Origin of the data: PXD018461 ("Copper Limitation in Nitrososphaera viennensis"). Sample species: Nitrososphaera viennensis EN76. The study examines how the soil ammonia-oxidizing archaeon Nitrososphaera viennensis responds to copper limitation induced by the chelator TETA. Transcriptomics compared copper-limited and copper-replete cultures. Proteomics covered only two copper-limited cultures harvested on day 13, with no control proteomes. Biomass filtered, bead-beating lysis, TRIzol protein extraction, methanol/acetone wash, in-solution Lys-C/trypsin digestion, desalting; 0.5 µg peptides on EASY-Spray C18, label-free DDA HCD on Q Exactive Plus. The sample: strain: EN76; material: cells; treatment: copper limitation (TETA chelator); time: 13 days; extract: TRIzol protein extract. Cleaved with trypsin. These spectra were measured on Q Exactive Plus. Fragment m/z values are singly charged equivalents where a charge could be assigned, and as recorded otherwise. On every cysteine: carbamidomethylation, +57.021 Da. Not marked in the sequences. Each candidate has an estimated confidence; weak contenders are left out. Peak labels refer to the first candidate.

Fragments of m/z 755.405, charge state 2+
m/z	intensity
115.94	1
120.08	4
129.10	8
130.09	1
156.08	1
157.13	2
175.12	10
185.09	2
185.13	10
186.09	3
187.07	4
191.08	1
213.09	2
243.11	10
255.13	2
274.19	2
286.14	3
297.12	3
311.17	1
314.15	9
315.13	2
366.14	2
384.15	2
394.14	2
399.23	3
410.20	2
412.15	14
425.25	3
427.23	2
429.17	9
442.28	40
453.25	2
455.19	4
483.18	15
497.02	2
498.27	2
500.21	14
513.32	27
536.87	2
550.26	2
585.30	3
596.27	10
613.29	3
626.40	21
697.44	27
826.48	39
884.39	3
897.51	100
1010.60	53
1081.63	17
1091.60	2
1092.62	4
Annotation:
157.13,int. AL-CO
175.12,y1
185.13,int. AL
186.09,int. NA
187.07,b2
243.11,int. AGN
274.19,y2
297.12,b4-H2O
314.15,int. AGNA
315.13,b4
412.15,b5-NH3
425.25,y4-NH3
429.17,b5
442.28,y4
483.18,b6-NH3
500.21,b6
513.32,y5
585.30,a7
596.27,b7-NH3
613.29,b7
626.40,y6
697.44,y7
826.48,y8
897.51,y9
1010.60,y10
1081.63,y11
Rank 1: ADAGNALAEALAPAVR
Confidence in the match: 0.99
Other possibilities: none
Chemical formula: C64H108N20O22
Calculated monoisotopic mass: 1508.7947 Da
Protein's organism: Nitrososphaera viennensis
Stretches of unproven order: A1-D2, A3-G4, P13-A14